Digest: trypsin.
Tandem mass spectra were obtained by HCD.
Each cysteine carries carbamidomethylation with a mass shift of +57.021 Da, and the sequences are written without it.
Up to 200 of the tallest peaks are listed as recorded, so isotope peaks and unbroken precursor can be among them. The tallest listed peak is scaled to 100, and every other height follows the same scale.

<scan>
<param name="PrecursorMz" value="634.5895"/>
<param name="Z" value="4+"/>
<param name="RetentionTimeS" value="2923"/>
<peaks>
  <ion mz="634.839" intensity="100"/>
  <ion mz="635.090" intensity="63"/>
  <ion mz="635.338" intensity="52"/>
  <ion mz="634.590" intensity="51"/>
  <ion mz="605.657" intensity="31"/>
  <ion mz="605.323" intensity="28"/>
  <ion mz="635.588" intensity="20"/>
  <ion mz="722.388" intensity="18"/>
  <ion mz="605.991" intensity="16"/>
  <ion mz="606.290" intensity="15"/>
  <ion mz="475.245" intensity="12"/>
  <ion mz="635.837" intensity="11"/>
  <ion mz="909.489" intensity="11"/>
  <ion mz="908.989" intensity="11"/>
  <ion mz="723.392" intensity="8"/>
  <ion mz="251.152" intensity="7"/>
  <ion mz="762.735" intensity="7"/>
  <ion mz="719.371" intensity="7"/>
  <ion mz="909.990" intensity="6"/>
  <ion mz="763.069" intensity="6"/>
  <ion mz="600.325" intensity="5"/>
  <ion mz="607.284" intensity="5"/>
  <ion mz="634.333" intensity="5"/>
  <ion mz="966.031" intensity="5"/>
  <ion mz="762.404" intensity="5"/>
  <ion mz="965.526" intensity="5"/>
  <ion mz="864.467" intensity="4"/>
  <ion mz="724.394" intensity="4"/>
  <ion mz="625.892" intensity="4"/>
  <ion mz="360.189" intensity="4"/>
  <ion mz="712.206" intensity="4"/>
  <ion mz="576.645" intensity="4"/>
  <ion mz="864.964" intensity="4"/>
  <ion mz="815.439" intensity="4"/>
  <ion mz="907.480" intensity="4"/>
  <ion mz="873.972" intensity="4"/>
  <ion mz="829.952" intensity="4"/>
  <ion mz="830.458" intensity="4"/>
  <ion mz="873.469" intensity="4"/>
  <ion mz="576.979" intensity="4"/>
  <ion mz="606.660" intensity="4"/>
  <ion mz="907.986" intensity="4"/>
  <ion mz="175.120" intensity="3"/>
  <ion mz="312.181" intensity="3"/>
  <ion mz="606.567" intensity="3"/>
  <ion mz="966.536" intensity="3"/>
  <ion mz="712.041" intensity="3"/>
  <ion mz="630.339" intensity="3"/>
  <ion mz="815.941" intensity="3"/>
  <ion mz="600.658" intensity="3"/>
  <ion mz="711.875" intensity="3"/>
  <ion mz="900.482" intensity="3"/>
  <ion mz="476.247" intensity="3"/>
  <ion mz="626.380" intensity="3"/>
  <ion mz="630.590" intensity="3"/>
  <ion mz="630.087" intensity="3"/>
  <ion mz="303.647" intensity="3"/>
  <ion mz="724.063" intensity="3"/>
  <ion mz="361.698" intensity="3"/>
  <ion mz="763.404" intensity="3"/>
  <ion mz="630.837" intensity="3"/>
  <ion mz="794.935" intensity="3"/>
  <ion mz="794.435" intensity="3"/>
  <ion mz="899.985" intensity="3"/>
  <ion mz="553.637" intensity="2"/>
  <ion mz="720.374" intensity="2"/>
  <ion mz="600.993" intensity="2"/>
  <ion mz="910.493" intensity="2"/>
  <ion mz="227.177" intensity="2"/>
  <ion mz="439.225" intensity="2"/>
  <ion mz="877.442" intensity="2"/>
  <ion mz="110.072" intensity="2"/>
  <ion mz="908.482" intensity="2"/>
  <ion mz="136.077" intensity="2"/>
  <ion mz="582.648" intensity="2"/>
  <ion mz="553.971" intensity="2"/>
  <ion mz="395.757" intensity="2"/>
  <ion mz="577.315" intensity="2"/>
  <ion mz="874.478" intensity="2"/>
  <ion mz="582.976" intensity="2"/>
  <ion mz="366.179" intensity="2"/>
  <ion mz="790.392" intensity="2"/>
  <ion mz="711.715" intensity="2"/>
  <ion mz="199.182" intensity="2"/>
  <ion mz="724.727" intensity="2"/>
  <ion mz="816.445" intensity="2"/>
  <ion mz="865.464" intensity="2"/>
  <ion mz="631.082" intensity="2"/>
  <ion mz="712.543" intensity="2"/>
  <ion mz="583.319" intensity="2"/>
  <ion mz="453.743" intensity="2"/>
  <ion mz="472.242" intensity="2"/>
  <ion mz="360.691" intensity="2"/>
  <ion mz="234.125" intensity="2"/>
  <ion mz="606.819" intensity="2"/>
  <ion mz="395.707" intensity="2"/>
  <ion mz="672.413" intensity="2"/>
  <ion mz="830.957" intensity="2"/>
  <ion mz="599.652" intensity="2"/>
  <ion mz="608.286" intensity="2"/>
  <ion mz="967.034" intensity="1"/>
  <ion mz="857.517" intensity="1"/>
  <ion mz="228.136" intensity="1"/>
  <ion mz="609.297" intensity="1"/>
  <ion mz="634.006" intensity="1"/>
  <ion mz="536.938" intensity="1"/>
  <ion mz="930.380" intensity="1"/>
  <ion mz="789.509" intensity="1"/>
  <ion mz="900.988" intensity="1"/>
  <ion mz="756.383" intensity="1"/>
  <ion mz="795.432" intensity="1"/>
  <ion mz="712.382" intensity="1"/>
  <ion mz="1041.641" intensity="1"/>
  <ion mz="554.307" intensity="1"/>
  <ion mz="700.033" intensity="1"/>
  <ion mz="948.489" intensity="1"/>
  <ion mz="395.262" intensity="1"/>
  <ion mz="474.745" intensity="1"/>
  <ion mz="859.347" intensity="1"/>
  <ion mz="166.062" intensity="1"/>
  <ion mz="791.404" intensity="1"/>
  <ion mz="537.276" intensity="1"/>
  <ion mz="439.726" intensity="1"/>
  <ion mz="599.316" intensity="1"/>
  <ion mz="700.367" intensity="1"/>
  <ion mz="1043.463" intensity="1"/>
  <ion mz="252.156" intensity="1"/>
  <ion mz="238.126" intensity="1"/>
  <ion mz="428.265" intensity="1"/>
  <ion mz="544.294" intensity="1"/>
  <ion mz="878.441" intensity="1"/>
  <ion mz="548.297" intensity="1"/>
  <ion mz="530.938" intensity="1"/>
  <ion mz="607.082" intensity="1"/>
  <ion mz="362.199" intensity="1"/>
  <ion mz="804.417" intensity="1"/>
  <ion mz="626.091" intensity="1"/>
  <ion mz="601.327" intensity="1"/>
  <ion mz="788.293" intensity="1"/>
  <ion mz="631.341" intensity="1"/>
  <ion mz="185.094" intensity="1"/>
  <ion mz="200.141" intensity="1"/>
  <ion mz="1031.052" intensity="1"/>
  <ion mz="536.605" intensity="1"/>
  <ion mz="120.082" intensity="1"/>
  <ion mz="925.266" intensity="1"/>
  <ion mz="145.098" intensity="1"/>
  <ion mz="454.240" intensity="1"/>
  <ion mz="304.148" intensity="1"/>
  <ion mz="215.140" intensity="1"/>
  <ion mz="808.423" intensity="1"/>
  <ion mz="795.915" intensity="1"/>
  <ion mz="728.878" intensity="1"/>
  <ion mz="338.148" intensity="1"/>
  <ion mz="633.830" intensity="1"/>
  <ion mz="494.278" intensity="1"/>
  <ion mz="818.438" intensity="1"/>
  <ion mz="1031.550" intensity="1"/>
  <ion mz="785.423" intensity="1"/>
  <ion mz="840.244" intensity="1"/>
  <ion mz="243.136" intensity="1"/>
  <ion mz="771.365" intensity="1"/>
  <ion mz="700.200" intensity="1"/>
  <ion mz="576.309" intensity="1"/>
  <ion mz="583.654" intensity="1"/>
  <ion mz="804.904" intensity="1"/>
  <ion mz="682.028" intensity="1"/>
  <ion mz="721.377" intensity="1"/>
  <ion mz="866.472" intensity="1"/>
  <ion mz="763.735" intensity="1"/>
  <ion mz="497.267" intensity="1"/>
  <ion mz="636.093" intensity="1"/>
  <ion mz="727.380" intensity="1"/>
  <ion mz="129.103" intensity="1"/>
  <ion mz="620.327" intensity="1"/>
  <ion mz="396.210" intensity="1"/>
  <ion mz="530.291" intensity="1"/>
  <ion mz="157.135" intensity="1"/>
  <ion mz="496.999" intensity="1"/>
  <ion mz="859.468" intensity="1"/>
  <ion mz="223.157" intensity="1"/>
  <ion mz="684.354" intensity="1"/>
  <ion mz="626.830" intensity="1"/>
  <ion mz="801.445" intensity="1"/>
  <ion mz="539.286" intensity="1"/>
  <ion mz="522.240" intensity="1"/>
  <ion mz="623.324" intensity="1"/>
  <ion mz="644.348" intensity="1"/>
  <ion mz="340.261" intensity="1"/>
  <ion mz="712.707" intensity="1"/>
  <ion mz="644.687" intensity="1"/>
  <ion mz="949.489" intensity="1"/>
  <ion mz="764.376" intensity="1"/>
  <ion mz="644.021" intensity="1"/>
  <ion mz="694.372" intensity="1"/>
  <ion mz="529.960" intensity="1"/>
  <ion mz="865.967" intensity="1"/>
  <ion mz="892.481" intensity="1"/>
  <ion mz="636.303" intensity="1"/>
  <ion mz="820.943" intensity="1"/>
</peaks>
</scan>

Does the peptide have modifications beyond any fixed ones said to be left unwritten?
The answer is no.

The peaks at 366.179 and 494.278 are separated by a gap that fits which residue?
The gap comes to 128.099. The residue that fits is lysine (K), residue mass 128.095.

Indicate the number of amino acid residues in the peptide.
Number of residues: 22.

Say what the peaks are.
immonium H = 110.07 | immonium Y = 136.08 | y_1 = 175.12 | int. PS = 185.09 | a_2 = 223.16 | y_3(2+) = 238.13 | b_2 = 251.15 | b_2 isotope = 252.16 | y_4(2+) = 303.65 | y_4(2+) isotope = 304.15 | y_2 = 312.18 | y_5(2+) = 360.19 | y_5(2+) isotope = 360.69 | b_6(2+) = 361.70 | b_6(2+) isotope = 362.20 | b_3 = 366.18 | y_6(2+) = 395.71 | y_6(2+) isotope = 396.21 | y_7(2+) = 439.23 | y_7(2+) isotope = 439.73 | b_8(2+) = 453.74 | b_8(2+) isotope = 454.24 | int. DKLD = 472.24 | y_8(2+) = 474.75 | y_3 = 475.25 | y_3 isotope = 476.25 | b_4 = 494.28 | b_14(3+) = 529.96 | b_14(3+) isotope = 530.29 | b_15(3+) = 553.64 | b_15(3+) isotope = 553.97 | b_15(3+) 2nd isotope = 554.31 | b_16(3+) = 582.65 | y_16(3+) = 605.32 | y_16(3+) isotope = 605.66 | y_16(3+) 2nd isotope = 605.99 | y_4 = 606.29 | precursor-H2O(4+) = 630.09 | precursor-H2O(4+) isotope = 630.34 | precursor-H2O(4+) 2nd isotope = 630.59 | precursor-H2O(4+) 3rd isotope = 630.84 | precursor(4+) = 634.59 | precursor(4+) isotope = 634.84 | precursor(4+) 2nd isotope = 635.09 | precursor(4+) 3rd isotope = 635.34 | b_18(3+) = 644.02 | b_12(2+) = 694.37 | y_5 = 719.37 | y_5 isotope = 720.37 | y_5 2nd isotope = 721.38 | b_6 = 722.39 | b_6 isotope = 723.39 | y_19(3+) = 724.06 | y_19(3+) isotope = 724.39 | y_19(3+) 2nd isotope = 724.73 | y_20(3+) = 762.40 | y_20(3+) isotope = 762.74 | y_20(3+) 2nd isotope = 763.07 | y_20(3+) 3rd isotope = 763.40 | b_14-H2O(2+) = 785.42 | b_14(2+) = 794.44 | b_14(2+) isotope = 794.94 | b_14(2+) 2nd isotope = 795.43 | y_14(2+) = 815.44 | y_14(2+) isotope = 815.94 | y_14(2+) 2nd isotope = 816.45 | b_15-H2O(2+) = 820.94 | b_15(2+) = 829.95 | b_15(2+) isotope = 830.46 | b_15(2+) 2nd isotope = 830.96 | b_16-H2O(2+) = 864.47 | b_16-H2O(2+) isotope = 864.96 | b_16-H2O(2+) 2nd isotope = 865.46 | b_16-H2O(2+) 3rd isotope = 865.97 | b_16(2+) = 873.47 | b_16(2+) isotope = 873.97 | b_16(2+) 2nd isotope = 874.48 | y_7 = 877.44 | y_7 isotope = 878.44 | b_17-H2O(2+) = 899.99 | b_17-NH3(2+) = 900.48 | b_17-NH3(2+) isotope = 900.99 | y_16(2+) = 907.48 | y_16(2+) isotope = 907.99 | y_16(2+) 2nd isotope = 908.48 | b_17(2+) = 908.99 | b_17(2+) isotope = 909.49 | b_17(2+) 2nd isotope = 909.99 | b_17(2+) 3rd isotope = 910.49 | b_18(2+) = 965.53 | b_18(2+) isotope = 966.03 | b_18(2+) 2nd isotope = 966.54 | b_18(2+) 3rd isotope = 967.03 | b_19(2+) = 1031.05 | b_19(2+) isotope = 1031.55

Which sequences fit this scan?
LHDKLDPSPLRDTVASALMYHR
Chance of being right: 0.99

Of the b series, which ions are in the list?
b2, b3, b4, b6, b8, b12, b14, b15, b16, b17, b18 and b19.

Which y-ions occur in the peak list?
y1, y2, y3, y4, y5, y6, y7, y8, y14, y16, y19 and y20.

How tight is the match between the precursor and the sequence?
The error is +8.9 ppm relative to the theoretical m/z of 634.5839.

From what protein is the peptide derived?
Kelch-like protein 22 (KLHL22, Q53GT1), residues 257 to 278.